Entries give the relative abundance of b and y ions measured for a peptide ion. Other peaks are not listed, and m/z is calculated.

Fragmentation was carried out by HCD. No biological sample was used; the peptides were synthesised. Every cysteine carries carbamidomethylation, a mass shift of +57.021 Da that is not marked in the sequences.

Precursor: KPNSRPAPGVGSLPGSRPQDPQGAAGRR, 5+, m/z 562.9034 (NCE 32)
- mz = 130.085 height = 1 label = y3 3+
- mz = 175.119 height = 4 label = y1
- mz = 194.624 height = 1 label = y3 2+
- mz = 226.155 height = 2 label = b2
- mz = 230.143 height = 1 label = y4 2+
- mz = 265.662 height = 1 label = y5 2+
- mz = 292.169 height = 1 label = b5 2+
- mz = 294.172 height = 2 label = y6 2+
- mz = 340.198 height = 1 label = b3
- mz = 358.202 height = 1 label = y7 2+
- mz = 376.214 height = 1 label = b7 2+
- mz = 383.544 height = 1 label = b12 3+
- mz = 384.867 height = 1 label = y11 3+
- mz = 388.242 height = 1 label = y3
- mz = 406.728 height = 100 label = y8 2+
- mz = 424.741 height = 2 label = b8 2+
- mz = 427.230 height = 1 label = b4
- mz = 453.251 height = 1 label = b9 2+
- mz = 459.279 height = 2 label = y4
- mz = 464.241 height = 1 label = y9 2+
- mz = 484.919 height = 1 label = y14 3+
- mz = 502.785 height = 2 label = b10 2+
- mz = 517.270 height = 13 label = y15 3+
- mz = 530.316 height = 1 label = y5
- mz = 531.296 height = 1 label = b11 2+
- mz = 553.641 height = 1 label = b17 3+
- mz = 574.812 height = 4 label = b12 2+
- mz = 576.797 height = 2 label = y11 2+
- mz = 583.331 height = 1 label = b5
- mz = 583.975 height = 2 label = y17 3+
- mz = 587.337 height = 2 label = y6
- mz = 602.982 height = 5 label = y18 3+
- mz = 631.354 height = 4 label = b13 2+
- mz = 636.005 height = 1 label = y19 3+
- mz = 655.012 height = 1 label = y20 3+
- mz = 667.020 height = 14 label = b20 3+
- mz = 687.363 height = 2 label = y21 3+
- mz = 698.364 height = 1 label = y13 2+
- mz = 699.371 height = 1 label = b21 3+
- mz = 715.396 height = 1 label = y7
- mz = 726.874 height = 1 label = y14 2+
- mz = 742.058 height = 1 label = b22 3+
- mz = 743.393 height = 1 label = y23 3+
- mz = 751.421 height = 1 label = b7
- mz = 775.401 height = 6 label = y15 2+
- mz = 795.427 height = 1 label = y24 3+
- mz = 812.449 height = 1 label = y8
- mz = 831.943 height = 1 label = y16 2+
- mz = 903.970 height = 1 label = y18 2+
- mz = 905.495 height = 1 label = b9
- mz = 1261.701 height = 1 label = b13

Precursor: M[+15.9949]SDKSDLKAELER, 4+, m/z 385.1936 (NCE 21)
- mz = 175.119 height = 11 label = y1
- mz = 209.126 height = 4 label = y3 2+
- mz = 235.075 height = 3 label = b2
- mz = 283.118 height = 1 label = b5 2+
- mz = 286.840 height = 2 label = y7 3+
- mz = 304.162 height = 48 label = y2
- mz = 309.166 height = 4 label = y5 2+
- mz = 325.182 height = 1 label = y8 3+
- mz = 340.631 height = 2 label = b6 2+
- mz = 350.102 height = 2 label = b3
- mz = 354.193 height = 6 label = y9 3+
- mz = 373.214 height = 25 label = y6 2+
- mz = 374.510 height = 2 label = b10 3+
- mz = 396.891 height = 15 label = y10 3+
- mz = 417.246 height = 24 label = y3
- mz = 429.756 height = 82 label = y7 2+
- mz = 435.233 height = 39 label = y11 3+
- mz = 455.219 height = 3 label = b12 3+
- mz = 464.244 height = 100 label = y12 3+
- mz = 487.269 height = 22 label = y8 2+
- mz = 530.785 height = 32 label = y9 2+
- mz = 546.288 height = 11 label = y4
- mz = 561.261 height = 3 label = b10 2+
- mz = 594.833 height = 4 label = y10 2+
- mz = 617.325 height = 33 label = y5
- mz = 745.420 height = 2 label = y6

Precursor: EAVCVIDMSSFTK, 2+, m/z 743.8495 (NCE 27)
- mz = 147.113 height = 5 label = y1
- mz = 201.087 height = 32 label = b2
- mz = 248.160 height = 4 label = y2
- mz = 300.155 height = 13 label = b3
- mz = 395.229 height = 2 label = y3
- mz = 460.186 height = 14 label = b4
- mz = 482.261 height = 10 label = y4
- mz = 559.254 height = 10 label = b5
- mz = 569.293 height = 15 label = y5
- mz = 594.275 height = 16 label = y10 2+
- mz = 643.810 height = 10 label = y11 2+
- mz = 672.339 height = 4 label = b6
- mz = 700.333 height = 17 label = y6
- mz = 815.360 height = 54 label = y7
- mz = 928.444 height = 100 label = y8
- mz = 1027.513 height = 52 label = y9
- mz = 1187.543 height = 52 label = y10
- mz = 1286.612 height = 10 label = y11

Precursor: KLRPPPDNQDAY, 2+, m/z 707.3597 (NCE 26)
- mz = 182.081 height = 8 label = y1
- mz = 242.186 height = 2 label = b2
- mz = 253.118 height = 6 label = y2
- mz = 368.145 height = 3 label = y3
- mz = 398.287 height = 44 label = b3
- mz = 459.761 height = 3 label = b8 2+
- mz = 495.340 height = 1 label = b4
- mz = 523.791 height = 13 label = b9 2+
- mz = 581.304 height = 81 label = b10 2+
- mz = 592.393 height = 3 label = b5
- mz = 610.247 height = 7 label = y5
- mz = 616.823 height = 100 label = b11 2+
- mz = 643.312 height = 1 label = y11 2+
- mz = 689.446 height = 1 label = b6
- mz = 804.473 height = 22 label = b7
- mz = 822.326 height = 2 label = y7
- mz = 918.516 height = 6 label = b8
- mz = 919.379 height = 2 label = y8
- mz = 1016.432 height = 39 label = y9
- mz = 1046.574 height = 5 label = b9
- mz = 1161.601 height = 7 label = b10
- mz = 1172.533 height = 6 label = y10
- mz = 1232.638 height = 3 label = b11
- mz = 1285.617 height = 5 label = y11

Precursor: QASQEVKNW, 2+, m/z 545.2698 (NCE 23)
- mz = 200.103 height = 52 label = b2
- mz = 205.097 height = 45 label = y1
- mz = 287.135 height = 17 label = b3
- mz = 319.140 height = 59 label = y2
- mz = 386.203 height = 3 label = b7 2+
- mz = 402.206 height = 10 label = y6 2+
- mz = 415.194 height = 5 label = b4
- mz = 443.225 height = 12 label = b8 2+
- mz = 445.722 height = 18 label = y7 2+
- mz = 447.235 height = 100 label = y3
- mz = 544.236 height = 12 label = b5
- mz = 546.303 height = 61 label = y4
- mz = 643.305 height = 26 label = b6
- mz = 675.346 height = 51 label = y5
- mz = 771.400 height = 18 label = b7
- mz = 803.405 height = 17 label = y6
- mz = 885.442 height = 25 label = b8
- mz = 890.437 height = 93 label = y7
- mz = 961.474 height = 13 label = y8

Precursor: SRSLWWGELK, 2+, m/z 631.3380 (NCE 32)
- mz = 147.113 height = 51 label = y1
- mz = 244.140 height = 5 label = b2
- mz = 260.197 height = 61 label = y2
- mz = 315.672 height = 1 label = b5 2+
- mz = 331.172 height = 3 label = b3
- mz = 389.239 height = 3 label = y3
- mz = 408.711 height = 2 label = b6 2+
- mz = 437.222 height = 6 label = b7 2+
- mz = 444.257 height = 8 label = b4
- mz = 446.261 height = 21 label = y4
- mz = 501.743 height = 4 label = b8 2+
- mz = 558.285 height = 1 label = b9 2+
- mz = 587.822 height = 1 label = y9 2+
- mz = 630.336 height = 30 label = b5
- mz = 632.340 height = 15 label = y5
- mz = 816.415 height = 19 label = b6
- mz = 818.420 height = 6 label = y6
- mz = 873.437 height = 24 label = b7
- mz = 931.504 height = 2 label = y7
- mz = 1002.479 height = 100 label = b8
- mz = 1018.536 height = 8 label = y8
- mz = 1115.563 height = 21 label = b9

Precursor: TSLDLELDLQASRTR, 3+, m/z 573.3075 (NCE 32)
- mz = 175.119 height = 7 label = y1
- mz = 189.087 height = 18 label = b2
- mz = 276.167 height = 2 label = y2
- mz = 416.243 height = 26 label = y7 2+
- mz = 417.198 height = 4 label = b4
- mz = 473.757 height = 8 label = y8 2+
- mz = 530.299 height = 26 label = y9 2+
- mz = 594.820 height = 32 label = y10 2+
- mz = 651.362 height = 58 label = y11 2+
- mz = 708.876 height = 100 label = y12 2+
- mz = 765.418 height = 73 label = y13 2+
- mz = 808.934 height = 24 label = y14 2+

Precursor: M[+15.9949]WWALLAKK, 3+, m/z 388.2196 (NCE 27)
- mz = 147.113 height = 29 label = y1
- mz = 173.626 height = 5 label = y3 2+
- mz = 230.168 height = 24 label = y4 2+
- mz = 275.208 height = 31 label = y2
- mz = 286.710 height = 6 label = y5 2+
- mz = 322.229 height = 7 label = y6 2+
- mz = 334.122 height = 26 label = b2
- mz = 346.245 height = 86 label = y3
- mz = 415.268 height = 17 label = y7 2+
- mz = 459.329 height = 100 label = y4
- mz = 508.308 height = 5 label = y8 2+
- mz = 520.201 height = 32 label = b3
- mz = 572.413 height = 20 label = y5
- mz = 591.238 height = 35 label = b4
- mz = 643.450 height = 20 label = y6
- mz = 704.323 height = 6 label = b5
- mz = 829.529 height = 4 label = y7

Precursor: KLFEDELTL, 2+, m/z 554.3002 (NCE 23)
- mz = 132.102 height = 45 label = y1
- mz = 233.150 height = 62 label = y2
- mz = 242.186 height = 3 label = b2
- mz = 346.234 height = 2 label = y3
- mz = 381.687 height = 1 label = b6 2+
- mz = 389.255 height = 4 label = b3
- mz = 438.229 height = 2 label = b7 2+
- mz = 475.276 height = 1 label = y4
- mz = 488.753 height = 31 label = b8 2+
- mz = 518.297 height = 4 label = b4
- mz = 590.303 height = 1 label = y5
- mz = 633.324 height = 4 label = b5
- mz = 762.367 height = 21 label = b6
- mz = 866.414 height = 1 label = y7
- mz = 875.451 height = 100 label = b7
- mz = 976.499 height = 77 label = b8

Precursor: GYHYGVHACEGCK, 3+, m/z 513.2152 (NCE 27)
- mz = 147.113 height = 21 label = y1
- mz = 358.151 height = 43 label = b3
- mz = 362.641 height = 6 label = y6 2+
- mz = 364.165 height = 9 label = y3
- mz = 407.685 height = 29 label = b7 2+
- mz = 431.171 height = 22 label = y7 2+
- mz = 443.204 height = 17 label = b8 2+
- mz = 493.208 height = 8 label = y4
- mz = 590.747 height = 100 label = y10 2+
- mz = 616.251 height = 9 label = b11 2+
- mz = 653.238 height = 21 label = y5
- mz = 659.277 height = 83 label = y11 2+
- mz = 677.304 height = 14 label = b6
- mz = 724.275 height = 36 label = y6
- mz = 861.334 height = 9 label = y7

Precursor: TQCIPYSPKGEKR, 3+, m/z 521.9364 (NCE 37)
- mz = 175.119 height = 15 label = y1
- mz = 230.114 height = 34 label = b2
- mz = 303.214 height = 21 label = y2
- mz = 309.190 height = 3 label = y5 2+
- mz = 357.716 height = 12 label = y6 2+
- mz = 390.144 height = 9 label = b3
- mz = 401.233 height = 23 label = y7 2+
- mz = 432.257 height = 1 label = y3
- mz = 482.764 height = 9 label = y8 2+
- mz = 489.278 height = 15 label = y4
- mz = 503.228 height = 1 label = b4
- mz = 531.291 height = 100 label = y9 2+
- mz = 587.833 height = 9 label = y10 2+
- mz = 617.373 height = 7 label = y5
- mz = 667.848 height = 3 label = y11 2+
- mz = 714.426 height = 42 label = y6
- mz = 801.458 height = 32 label = y7
- mz = 964.521 height = 17 label = y8
- mz = 1061.574 height = 67 label = y9
- mz = 1174.658 height = 1 label = y10

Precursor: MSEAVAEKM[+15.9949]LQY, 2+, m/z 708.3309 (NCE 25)
- mz = 182.081 height = 13 label = y1
- mz = 219.080 height = 19 label = b2
- mz = 310.140 height = 21 label = y2
- mz = 348.122 height = 25 label = b3
- mz = 419.159 height = 59 label = b4
- mz = 423.224 height = 2 label = y3
- mz = 497.223 height = 14 label = b9 2+
- mz = 518.228 height = 31 label = b5
- mz = 553.765 height = 14 label = b10 2+
- mz = 570.259 height = 4 label = y4
- mz = 589.265 height = 14 label = b6
- mz = 599.295 height = 2 label = y10 2+
- mz = 617.794 height = 40 label = b11 2+
- mz = 642.811 height = 2 label = y11 2+
- mz = 698.354 height = 22 label = y5
- mz = 718.308 height = 11 label = b7
- mz = 827.397 height = 31 label = y6
- mz = 846.403 height = 10 label = b8
- mz = 898.434 height = 100 label = y7
- mz = 993.438 height = 18 label = b9
- mz = 997.502 height = 36 label = y8
- mz = 1068.539 height = 20 label = y9
- mz = 1106.522 height = 47 label = b10
- mz = 1197.582 height = 7 label = y10
- mz = 1234.581 height = 9 label = b11
- mz = 1284.614 height = 5 label = y11